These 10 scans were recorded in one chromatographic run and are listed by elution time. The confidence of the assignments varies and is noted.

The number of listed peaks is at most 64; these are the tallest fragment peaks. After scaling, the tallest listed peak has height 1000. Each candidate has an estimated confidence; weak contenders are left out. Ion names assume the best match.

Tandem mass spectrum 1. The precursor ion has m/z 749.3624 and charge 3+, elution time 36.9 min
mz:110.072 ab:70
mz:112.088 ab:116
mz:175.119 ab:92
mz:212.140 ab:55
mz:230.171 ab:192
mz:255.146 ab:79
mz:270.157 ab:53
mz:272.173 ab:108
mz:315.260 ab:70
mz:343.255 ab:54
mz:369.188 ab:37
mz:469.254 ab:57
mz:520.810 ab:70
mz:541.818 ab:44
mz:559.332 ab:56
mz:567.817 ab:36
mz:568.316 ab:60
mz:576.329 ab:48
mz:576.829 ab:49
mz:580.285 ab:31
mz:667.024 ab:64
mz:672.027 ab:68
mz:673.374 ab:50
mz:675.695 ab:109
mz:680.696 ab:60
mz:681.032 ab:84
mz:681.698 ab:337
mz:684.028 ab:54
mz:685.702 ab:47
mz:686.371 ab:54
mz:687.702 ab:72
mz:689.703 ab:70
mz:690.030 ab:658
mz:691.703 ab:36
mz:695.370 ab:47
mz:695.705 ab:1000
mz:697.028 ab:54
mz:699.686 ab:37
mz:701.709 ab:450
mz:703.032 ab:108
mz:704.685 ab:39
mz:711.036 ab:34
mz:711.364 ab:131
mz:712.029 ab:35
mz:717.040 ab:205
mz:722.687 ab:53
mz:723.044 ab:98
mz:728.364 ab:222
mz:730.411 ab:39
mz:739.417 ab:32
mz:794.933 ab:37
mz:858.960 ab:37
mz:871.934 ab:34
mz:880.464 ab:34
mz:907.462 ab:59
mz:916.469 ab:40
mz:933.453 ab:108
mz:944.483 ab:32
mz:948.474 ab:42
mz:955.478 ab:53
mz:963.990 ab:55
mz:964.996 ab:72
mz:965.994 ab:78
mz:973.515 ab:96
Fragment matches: 175.119 y(1) +R; 272.173 y(2) +P; 343.255 b(1) +[+229.1629]-I; 559.332 b(3) +SE; 673.374 b(4) +N; 541.818 b(7)++ +PRR; 255.146 y(2)-NH3; 369.188 y(3)-NH3; 469.254 y(4)-CH4SO; 933.453 y(8)-CH4SO; 576.329 b(8)-H3PO4++; 315.260 a(1); 110.072 imm H; 112.088 imm R-NH3; 230.171 intact tag; 576.829 b(8)-H3PO4++ isotope
Best hit: [+229.1629]-ISENPRRS[+79.9663]PTHEM[+15.9949]NPR [0.85]; alternatively something unlisted [0.15]
Elemental formula: C86[13C]4H150N30[15N]O32PS
Monoisotopic mass: 2245.0626 Da
Order taken from the database: S2-E3, P5-R7, S8-N14

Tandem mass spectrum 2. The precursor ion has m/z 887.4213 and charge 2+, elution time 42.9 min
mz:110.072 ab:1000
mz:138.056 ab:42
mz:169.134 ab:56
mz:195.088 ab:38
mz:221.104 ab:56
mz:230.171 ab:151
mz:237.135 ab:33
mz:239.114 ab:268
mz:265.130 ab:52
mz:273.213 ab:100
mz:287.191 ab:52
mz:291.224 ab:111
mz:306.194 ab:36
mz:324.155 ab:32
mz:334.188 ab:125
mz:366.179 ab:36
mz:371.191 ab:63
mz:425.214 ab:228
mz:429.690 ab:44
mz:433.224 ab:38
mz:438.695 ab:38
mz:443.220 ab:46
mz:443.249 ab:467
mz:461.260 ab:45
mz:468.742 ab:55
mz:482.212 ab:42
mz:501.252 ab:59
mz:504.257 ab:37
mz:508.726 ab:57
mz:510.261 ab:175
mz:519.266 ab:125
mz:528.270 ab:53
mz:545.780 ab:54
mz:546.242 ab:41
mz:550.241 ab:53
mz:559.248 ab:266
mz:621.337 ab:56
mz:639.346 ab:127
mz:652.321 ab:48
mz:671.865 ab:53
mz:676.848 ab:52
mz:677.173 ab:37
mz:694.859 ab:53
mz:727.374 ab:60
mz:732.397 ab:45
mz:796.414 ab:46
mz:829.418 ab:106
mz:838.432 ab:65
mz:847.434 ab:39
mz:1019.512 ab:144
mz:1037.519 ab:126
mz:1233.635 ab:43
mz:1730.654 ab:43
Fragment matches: 443.220 y(4); 639.346 y(6) +PV; 287.191 b(1) +[+229.1629]-G; 461.260 b(3) +SS; 796.414 b(6) +PTH; 482.212 b(7)++ +S[+79.9663]; 425.214 y(4)-H2O; 621.337 y(6)-H2O; 443.249 b(3)-H2O; 433.224 b(7)-H3PO4++; 468.742 b(8)-H3PO4++; 508.726 b(8)-H2O++; 1037.519 b(9)-H3PO4; 519.266 b(9)-H3PO4++; 559.248 b(9)-H2O++; 1233.635 b(11)-H3PO4; 838.432 parent-H3PO4++; 221.104 int TH-H2O; 237.135 int VH; 239.114 int TH; 334.188 int PVH; 110.072 imm H; 230.171 intact tag
Best hit: [+229.1629]-GSSPTHS[+79.9663]ATPVHTSV [0.70]; alternatively [+229.1629]-GSSPTHSAT[+79.9663]PVHTSV [0.20]; alternatively [+229.1629]-GSSPT[+79.9663]HSATPVHTSV [0.05]

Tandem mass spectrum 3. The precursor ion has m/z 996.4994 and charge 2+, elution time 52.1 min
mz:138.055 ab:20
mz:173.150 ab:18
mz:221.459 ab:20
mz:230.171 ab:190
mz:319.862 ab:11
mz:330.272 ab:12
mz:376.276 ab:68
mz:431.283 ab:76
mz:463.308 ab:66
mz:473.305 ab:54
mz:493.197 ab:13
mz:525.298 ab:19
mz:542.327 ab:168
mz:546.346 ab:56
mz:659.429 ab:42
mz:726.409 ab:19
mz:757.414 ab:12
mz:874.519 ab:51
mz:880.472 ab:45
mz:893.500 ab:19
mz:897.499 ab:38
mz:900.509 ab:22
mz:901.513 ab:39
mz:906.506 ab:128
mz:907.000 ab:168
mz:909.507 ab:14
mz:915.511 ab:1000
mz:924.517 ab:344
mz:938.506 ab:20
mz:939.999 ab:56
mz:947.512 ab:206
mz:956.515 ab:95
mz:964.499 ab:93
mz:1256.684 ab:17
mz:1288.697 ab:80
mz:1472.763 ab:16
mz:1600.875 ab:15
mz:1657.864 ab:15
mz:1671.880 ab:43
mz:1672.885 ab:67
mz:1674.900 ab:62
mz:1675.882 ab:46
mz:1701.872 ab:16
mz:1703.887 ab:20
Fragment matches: 376.276 y(1) +K[+229.1629]; 463.308 y(2) +S; 938.506 y(6); 473.305 b(2) +[+229.1629]-SR; 546.346 y(3)-CH4SO; 659.429 y(4)-CH4SO; 874.519 y(6)-CH4SO; 1288.697 y(10)-CH4SO; 542.327 b(3)-H3PO4; 726.409 b(5)-H3PO4; 956.515 b(7)-H3PO4; 947.512 parent-H3PO4++; 964.499 parent-CH4SO++; 230.171 intact tag
Best hit: [+229.1629]-SRS[+79.9663]PSTESQLM[+15.9949]SK[+229.1629] [0.85]; alternatively [+229.1629]-SRSPS[+79.9663]TESQLM[+15.9949]SK[+229.1629] [0.05]
Elemental formula: C73[13C]8H141N20[15N]2O31PS
Monoisotopic mass: 1990.9801 Da
Order taken from the database: S1-R2, S3-E7, S8-M11

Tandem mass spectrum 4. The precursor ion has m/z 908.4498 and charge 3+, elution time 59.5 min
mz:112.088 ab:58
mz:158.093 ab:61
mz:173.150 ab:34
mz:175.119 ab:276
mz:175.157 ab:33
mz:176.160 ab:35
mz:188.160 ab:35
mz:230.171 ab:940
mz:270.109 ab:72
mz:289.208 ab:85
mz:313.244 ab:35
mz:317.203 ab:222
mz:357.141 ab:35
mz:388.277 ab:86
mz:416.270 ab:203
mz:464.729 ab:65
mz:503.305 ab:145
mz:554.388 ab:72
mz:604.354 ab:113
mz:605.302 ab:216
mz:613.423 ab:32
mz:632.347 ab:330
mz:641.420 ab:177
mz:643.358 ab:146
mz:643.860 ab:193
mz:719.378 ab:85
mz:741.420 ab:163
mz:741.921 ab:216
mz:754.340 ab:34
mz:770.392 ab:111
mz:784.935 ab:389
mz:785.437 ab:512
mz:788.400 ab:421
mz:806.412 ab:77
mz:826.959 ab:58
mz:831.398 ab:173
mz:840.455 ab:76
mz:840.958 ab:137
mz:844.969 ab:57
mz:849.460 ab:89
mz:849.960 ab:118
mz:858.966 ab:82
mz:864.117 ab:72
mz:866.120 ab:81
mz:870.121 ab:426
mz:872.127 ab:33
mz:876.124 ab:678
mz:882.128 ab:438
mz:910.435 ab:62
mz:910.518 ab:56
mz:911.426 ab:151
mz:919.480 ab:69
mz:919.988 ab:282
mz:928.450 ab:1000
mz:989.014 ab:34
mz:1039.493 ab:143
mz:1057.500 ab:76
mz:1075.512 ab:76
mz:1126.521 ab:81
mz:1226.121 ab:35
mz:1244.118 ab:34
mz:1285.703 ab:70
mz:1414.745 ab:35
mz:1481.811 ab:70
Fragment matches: 175.119 y(1) +R; 605.302 y(7); 831.398 y(9) +PE; 928.450 y(10) +P; 464.729 y(10)++; 1285.703 y(11) +K[+229.1629]; 643.358 y(11)++; 741.420 y(13)++ +PV; 784.935 y(14)++ +S; 919.480 y(17)++ +PGD; 317.203 b(1) +[+229.1629]-S; 416.270 b(2) +V; 503.305 b(3) +S; 632.347 b(4) +E; 719.378 b(5) +S; 158.093 y(1)-NH3; 910.435 y(10)-H2O; 911.426 y(10)-NH3; 788.400 b(6)-H3PO4; 1057.500 b(9)-H3PO4; 849.460 b(13)-H3PO4++; 1226.121 b(22)-H3PO4++; 289.208 a(1); 388.277 a(2); 604.354 a(4); 270.109 int PGD; 357.141 int PGDS; 554.388 int PVK[+229.1629]; 641.420 int SPVK[+229.1629]; 112.088 imm R-NH3; 230.171 intact tag; 643.860 y(11)++ isotope; 741.921 y(13)++ isotope; 785.437 y(14)++ isotope; 849.960 b(13)-H3PO4++ isotope
Best hit: [+229.1629]-SVSESS[+79.9663]PGDSPVK[+229.1629]PPEGSSGAAR [0.80]; alternatively [+229.1629]-SVSESSPGDS[+79.9663]PVK[+229.1629]PPEGSSGAAR [0.20]

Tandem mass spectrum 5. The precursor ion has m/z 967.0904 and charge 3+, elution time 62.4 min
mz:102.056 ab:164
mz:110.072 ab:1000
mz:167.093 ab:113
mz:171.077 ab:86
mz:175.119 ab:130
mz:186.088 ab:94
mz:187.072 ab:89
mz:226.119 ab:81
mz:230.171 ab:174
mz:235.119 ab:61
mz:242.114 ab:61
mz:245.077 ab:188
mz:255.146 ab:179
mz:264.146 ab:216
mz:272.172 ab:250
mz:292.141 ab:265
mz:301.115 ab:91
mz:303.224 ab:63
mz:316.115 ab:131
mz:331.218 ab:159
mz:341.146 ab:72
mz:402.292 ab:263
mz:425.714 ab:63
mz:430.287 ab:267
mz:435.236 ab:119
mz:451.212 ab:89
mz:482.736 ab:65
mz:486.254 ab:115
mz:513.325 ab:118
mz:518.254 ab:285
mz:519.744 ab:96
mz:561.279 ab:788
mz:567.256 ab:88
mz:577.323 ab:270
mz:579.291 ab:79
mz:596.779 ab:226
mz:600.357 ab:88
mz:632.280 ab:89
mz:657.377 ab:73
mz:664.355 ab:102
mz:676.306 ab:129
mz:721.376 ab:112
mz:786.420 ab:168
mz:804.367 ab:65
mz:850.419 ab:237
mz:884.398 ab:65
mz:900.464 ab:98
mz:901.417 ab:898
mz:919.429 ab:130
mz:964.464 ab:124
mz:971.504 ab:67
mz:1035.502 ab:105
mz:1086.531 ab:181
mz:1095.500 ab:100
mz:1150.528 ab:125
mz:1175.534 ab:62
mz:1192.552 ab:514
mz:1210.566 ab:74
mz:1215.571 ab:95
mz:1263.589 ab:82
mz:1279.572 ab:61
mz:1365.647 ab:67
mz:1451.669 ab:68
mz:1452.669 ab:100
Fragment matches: 175.119 y(1) +R; 272.172 y(2) +P; 435.236 y(3) +Y; 331.218 b(1) +[+229.1629]-T; 430.287 b(2) +V; 577.323 b(3) +M[+15.9949]; 664.355 b(4) +S; 721.376 b(5) +G; 850.419 b(6) +E; 964.464 b(7) +N; 1035.502 b(8) +A; 1150.528 b(9) +D; 1279.572 b(10) +E; 255.146 y(2)-NH3; 561.279 y(5)-H3PO4; 676.306 y(6)-H3PO4; 804.367 y(7)-H3PO4; 901.417 y(8)-H3PO4; 451.212 y(8)-H3PO4++; 519.744 y(9)-H3PO4++; 1095.500 y(10)-H3PO4; 1192.552 y(11)-H3PO4; 596.779 y(11)-H3PO4++; 1263.589 y(12)-H3PO4; 1451.669 y(14)-H3PO4; 513.325 b(3)-CH4SO; 600.357 b(4)-CH4SO; 657.377 b(5)-CH4SO; 786.420 b(6)-CH4SO; 900.464 b(7)-CH4SO; 971.504 b(8)-CH4SO; 1086.531 b(9)-CH4SO; 1215.571 b(10)-CH4SO; 303.224 a(1); 402.292 a(2); 186.088 int NA; 187.072 int GE; 226.119 int PQ; 235.119 int HP; 245.077 int DE; 292.141 int PGH; 301.115 int GEN; 316.115 int ADE; 341.146 int PQD; 632.280 int PGHPQD; 102.056 imm E; 110.072 imm H; 230.171 intact tag; 1452.669 y(14)-H3PO4 isotope
Best hit: [+229.1629]-TVM[+15.9949]SGENADEASTAPGHPQDGS[+79.9663]YPR [0.99]
Elemental formula: C113[13C]4H181N33[15N]O48PS
Monoisotopic mass: 2898.2330 Da
Order taken from the database: A11-S22

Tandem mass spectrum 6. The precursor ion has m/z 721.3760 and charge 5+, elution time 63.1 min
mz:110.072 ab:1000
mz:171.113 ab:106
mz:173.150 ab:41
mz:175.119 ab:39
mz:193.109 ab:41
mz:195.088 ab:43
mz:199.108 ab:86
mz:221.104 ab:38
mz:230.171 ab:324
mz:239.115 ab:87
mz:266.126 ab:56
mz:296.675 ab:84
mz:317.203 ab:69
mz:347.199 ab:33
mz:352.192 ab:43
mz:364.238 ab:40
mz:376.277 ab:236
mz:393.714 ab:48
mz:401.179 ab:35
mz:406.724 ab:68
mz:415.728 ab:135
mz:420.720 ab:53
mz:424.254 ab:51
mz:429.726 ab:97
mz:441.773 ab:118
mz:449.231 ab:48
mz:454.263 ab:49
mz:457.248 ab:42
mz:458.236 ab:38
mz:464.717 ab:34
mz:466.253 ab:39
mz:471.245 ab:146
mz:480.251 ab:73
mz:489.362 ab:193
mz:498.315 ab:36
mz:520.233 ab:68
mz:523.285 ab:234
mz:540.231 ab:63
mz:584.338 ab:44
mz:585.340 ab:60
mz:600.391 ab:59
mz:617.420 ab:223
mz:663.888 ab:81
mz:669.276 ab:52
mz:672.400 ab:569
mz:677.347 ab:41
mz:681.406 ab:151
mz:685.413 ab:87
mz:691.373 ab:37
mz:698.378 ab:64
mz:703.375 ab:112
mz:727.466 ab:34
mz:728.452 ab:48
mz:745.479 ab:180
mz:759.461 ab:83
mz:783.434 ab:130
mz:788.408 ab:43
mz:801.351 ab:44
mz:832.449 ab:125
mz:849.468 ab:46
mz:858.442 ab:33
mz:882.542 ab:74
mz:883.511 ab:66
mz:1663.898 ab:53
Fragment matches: 376.277 y(1) +K[+229.1629]; 489.362 y(2) +I; 617.420 y(3) +Q; 745.479 y(4) +Q; 882.542 y(5) +H; 441.773 y(5)++; 498.315 y(6)++ +L; 1663.898 y(12); 832.449 y(12)++; 783.434 y(16)+++; 849.468 y(18)+++ +PT; 317.203 b(1) +[+229.1629]-S; 454.263 b(2) +H; 600.391 y(3)-NH3; 727.466 y(4)-H2O; 728.452 y(4)-NH3; 523.285 b(3)-H3PO4; 801.351 b(5)-H2O; 401.179 b(5)-H2O++; 858.442 b(6)-H3PO4; 429.726 b(6)-H3PO4++; 480.251 b(7)-H3PO4++; 520.233 b(7)-H2O++; 171.113 int PT-CO; 199.108 int PT; 221.104 int TH-H2O; 239.115 int TH; 266.126 int HQ; 540.231 int PPTED; 669.276 int PPTEDE; 685.413 int PETK[+229.1629]; 883.511 int PTPETK[+229.1629]; 110.072 imm H; 230.171 intact tag
Best hit: [+229.1629]-SHS[+79.9663]PTHTPTPETK[+229.1629]PPTEDELHQQIK[+229.1629] [0.98]
Elemental formula: C146[13C]12H252N38[15N]3O52P
Monoisotopic mass: 3601.8386 Da
Order taken from the database: S3-T7, P8-T9, P10-K13, P14-E19

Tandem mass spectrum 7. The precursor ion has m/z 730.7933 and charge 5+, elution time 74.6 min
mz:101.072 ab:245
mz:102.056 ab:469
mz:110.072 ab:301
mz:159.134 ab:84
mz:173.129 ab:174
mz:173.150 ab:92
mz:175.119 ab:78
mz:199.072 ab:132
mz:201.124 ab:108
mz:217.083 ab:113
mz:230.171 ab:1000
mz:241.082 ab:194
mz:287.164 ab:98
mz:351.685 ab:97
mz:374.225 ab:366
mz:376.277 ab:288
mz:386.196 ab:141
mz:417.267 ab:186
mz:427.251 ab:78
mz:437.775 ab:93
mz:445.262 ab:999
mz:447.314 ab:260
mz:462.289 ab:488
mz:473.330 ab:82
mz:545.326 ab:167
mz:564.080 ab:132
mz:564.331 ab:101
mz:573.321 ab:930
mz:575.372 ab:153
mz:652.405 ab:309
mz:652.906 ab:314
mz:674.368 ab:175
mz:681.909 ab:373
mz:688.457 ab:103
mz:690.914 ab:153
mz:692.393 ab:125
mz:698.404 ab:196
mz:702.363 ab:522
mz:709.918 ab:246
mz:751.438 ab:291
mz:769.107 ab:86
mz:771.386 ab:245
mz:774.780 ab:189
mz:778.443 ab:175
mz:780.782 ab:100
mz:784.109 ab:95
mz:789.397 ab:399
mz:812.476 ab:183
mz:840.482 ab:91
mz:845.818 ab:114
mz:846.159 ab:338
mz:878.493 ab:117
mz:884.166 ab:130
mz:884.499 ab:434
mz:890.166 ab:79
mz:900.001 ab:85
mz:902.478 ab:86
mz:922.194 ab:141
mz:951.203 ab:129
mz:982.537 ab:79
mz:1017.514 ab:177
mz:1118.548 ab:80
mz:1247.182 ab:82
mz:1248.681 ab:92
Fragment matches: 376.277 y(1) +K[+229.1629]; 447.314 y(2) +A; 575.372 y(3) +Q; 688.457 y(4) +L; 652.405 y(7)++ +EK[+229.1629]E; 709.918 y(8)++ +D; 778.443 y(9)++ +H; 751.438 y(13)+++; 374.225 b(2) +[+229.1629]-GS; 445.262 b(3) +A; 573.321 b(4) +Q; 702.363 b(5) +E; 789.397 b(6) +S; 902.478 b(7) +L; 1017.514 b(8) +D; 1118.548 b(9) +T; 427.251 b(3)-H2O; 771.386 b(6)-H2O; 417.267 a(3); 545.326 a(4); 674.368 a(5); 173.129 int SL-CO; 199.072 int ES-H2O; 201.124 int SL; 217.083 int ES; 101.072 imm Q; 102.056 imm E; 110.072 imm H; 230.171 intact tag; 652.906 y(7)++ isotope
Best hit: [+229.1629]-GSAQESLDTIS[+79.9663]PK[+229.1629]NQHDEK[+229.1629]ELQAK[+229.1629] [0.95]
Elemental formula: C142[13C]16H262N37[15N]4O54P
Monoisotopic mass: 3648.9172 Da
Order taken from the database: G1-S2, I10-S11, P12-Q15, E18-E20

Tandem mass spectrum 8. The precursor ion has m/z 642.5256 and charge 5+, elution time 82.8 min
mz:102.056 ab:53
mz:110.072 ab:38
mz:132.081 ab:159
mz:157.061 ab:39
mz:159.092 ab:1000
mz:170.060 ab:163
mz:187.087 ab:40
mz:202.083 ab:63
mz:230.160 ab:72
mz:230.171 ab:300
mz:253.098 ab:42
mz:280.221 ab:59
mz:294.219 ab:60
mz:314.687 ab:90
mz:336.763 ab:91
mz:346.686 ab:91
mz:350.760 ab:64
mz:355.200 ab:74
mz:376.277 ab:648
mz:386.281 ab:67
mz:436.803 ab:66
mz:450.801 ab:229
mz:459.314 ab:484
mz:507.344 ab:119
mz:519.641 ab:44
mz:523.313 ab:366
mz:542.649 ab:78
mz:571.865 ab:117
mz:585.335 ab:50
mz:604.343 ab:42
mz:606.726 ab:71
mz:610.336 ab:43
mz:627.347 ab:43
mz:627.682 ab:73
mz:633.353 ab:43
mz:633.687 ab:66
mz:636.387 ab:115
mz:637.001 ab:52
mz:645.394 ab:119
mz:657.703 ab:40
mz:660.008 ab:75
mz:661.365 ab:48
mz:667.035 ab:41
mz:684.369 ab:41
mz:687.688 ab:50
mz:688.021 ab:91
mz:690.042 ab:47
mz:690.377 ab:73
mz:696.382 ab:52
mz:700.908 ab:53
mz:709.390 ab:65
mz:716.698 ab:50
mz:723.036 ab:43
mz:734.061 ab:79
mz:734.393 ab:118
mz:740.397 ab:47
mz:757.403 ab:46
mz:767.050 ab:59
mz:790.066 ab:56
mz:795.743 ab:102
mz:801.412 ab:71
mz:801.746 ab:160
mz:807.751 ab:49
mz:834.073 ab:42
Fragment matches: 376.277 y(1) +K[+229.1629]; 523.313 y(2) +M[+15.9949]; 709.390 y(3) +W; 355.200 y(3)++; 294.219 b(1)++ +[+229.1629]-K[+229.1629]; 350.760 b(2)++ +I; 386.281 b(3)++ +A; 450.801 b(4)++ +E; 507.344 b(5)++ +L; 571.865 b(6)++ +E; 636.387 b(7)++ +E; 700.908 b(8)++ +E; 519.641 b(9)+++ +R; 834.073 b(18)+++; 459.314 y(2)-CH4SO; 645.394 y(3)-CH4SO; 346.686 y(3)-NH3++; 202.083 int SN; 102.056 imm E; 159.092 imm W; 230.171 intact tag
Best hit: [+229.1629]-K[+229.1629]IAELEEERSQGS[+79.9663]TSNSDWM[+15.9949]K[+229.1629] [0.25]; alternatively [+229.1629]-K[+229.1629]IAELEEERSQGSTSNS[+79.9663]DWM[+15.9949]K[+229.1629] [0.20]; alternatively [+229.1629]-K[+229.1629]IAELEEERS[+79.9663]QGSTSNSDWM[+15.9949]K[+229.1629] [0.20]; alternatively [+229.1629]-K[+229.1629]IAELEEERSQGSTS[+79.9663]NSDWM[+15.9949]K[+229.1629] [0.15]; alternatively something unlisted [0.20]

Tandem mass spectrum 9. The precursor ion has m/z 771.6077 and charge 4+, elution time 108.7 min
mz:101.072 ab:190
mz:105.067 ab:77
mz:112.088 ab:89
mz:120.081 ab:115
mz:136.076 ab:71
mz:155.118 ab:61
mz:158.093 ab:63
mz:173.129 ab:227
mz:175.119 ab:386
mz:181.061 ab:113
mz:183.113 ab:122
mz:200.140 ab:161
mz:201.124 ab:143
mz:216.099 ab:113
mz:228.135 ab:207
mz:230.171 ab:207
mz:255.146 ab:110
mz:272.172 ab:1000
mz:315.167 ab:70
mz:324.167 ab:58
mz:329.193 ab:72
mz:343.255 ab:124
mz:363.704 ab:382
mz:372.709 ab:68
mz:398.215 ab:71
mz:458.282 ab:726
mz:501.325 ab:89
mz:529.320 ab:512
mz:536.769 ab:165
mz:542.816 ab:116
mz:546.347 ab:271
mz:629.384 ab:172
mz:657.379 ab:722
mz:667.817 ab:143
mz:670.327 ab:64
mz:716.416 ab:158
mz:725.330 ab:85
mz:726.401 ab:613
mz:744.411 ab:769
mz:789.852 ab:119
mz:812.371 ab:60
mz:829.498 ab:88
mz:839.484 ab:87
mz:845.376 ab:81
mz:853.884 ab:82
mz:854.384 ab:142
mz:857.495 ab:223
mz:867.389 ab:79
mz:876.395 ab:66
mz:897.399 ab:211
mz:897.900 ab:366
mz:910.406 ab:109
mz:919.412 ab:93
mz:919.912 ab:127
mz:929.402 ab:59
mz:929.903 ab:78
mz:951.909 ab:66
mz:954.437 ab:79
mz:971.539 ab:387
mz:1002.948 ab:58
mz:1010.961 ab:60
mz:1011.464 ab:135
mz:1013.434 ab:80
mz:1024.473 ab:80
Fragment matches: 175.119 y(1) +R; 272.172 y(2) +P; 343.255 b(1) +[+229.1629]-L; 458.282 b(2) +D; 529.320 b(3) +A; 657.379 b(4) +Q; 744.411 b(5) +S; 857.495 b(6) +L; 971.539 b(7) +N; 158.093 y(1)-NH3; 255.146 y(2)-NH3; 726.401 b(5)-H2O; 839.484 b(6)-H2O; 501.325 a(3); 629.384 a(4); 716.416 a(5); 829.498 a(6); 173.129 int SL-CO; 183.113 int SL-H2O; 200.140 int LN-CO; 201.124 int SL; 216.099 int QS; 228.135 int LN; 315.167 int SLN; 101.072 imm Q; 112.088 imm R-NH3; 120.081 imm F; 136.076 imm Y; 230.171 intact tag
Best hit: [+229.1629]-LDAQSLNLSQEDFDRYM[+15.9949]SGQTS[+79.9663]PR [0.55]; alternatively [+229.1629]-LDAQSLNLS[+79.9663]QEDFDRYM[+15.9949]SGQTSPR [0.10]; alternatively [+229.1629]-LDAQSLNLSQEDFDRYM[+15.9949]S[+79.9663]GQTSPR [0.10]; alternatively [+229.1629]-LDAQSLNLSQEDFDRY[+79.9663]M[+15.9949]SGQTSPR [0.05]; alternatively something unlisted [0.20]

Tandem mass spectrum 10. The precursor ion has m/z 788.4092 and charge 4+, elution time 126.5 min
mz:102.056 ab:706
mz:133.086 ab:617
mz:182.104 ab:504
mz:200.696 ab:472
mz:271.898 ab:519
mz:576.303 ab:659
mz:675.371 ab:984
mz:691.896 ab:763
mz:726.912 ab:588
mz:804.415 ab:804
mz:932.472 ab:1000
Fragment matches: 691.896 y(10)++; 576.303 b(3) +[+229.1629]-NMT; 675.371 b(4) +V; 804.415 b(5) +E; 932.472 b(6) +Q; 102.056 imm E
Best hit: [+229.1629]-NMTVEQLLTGS[+79.9663]PTSPTVEPEK[+229.1629]PTR [0.25]; alternatively [+229.1629]-NMTVEQLLTGSPTS[+79.9663]PTVEPEK[+229.1629]PTR [0.20]; alternatively [+229.1629]-NMTVEQLLT[+79.9663]GSPTSPTVEPEK[+229.1629]PTR [0.05]; alternatively something unlisted [0.50]

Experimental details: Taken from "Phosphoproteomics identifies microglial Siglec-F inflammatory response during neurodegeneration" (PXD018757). Sample from Mus musculus. Experimental condition: method: TMT labelled, phosphopeptide enrichment, LC-MS/MS. Enzyme used for proteolysis: trypsin. MS2 fragmentation method: HCD.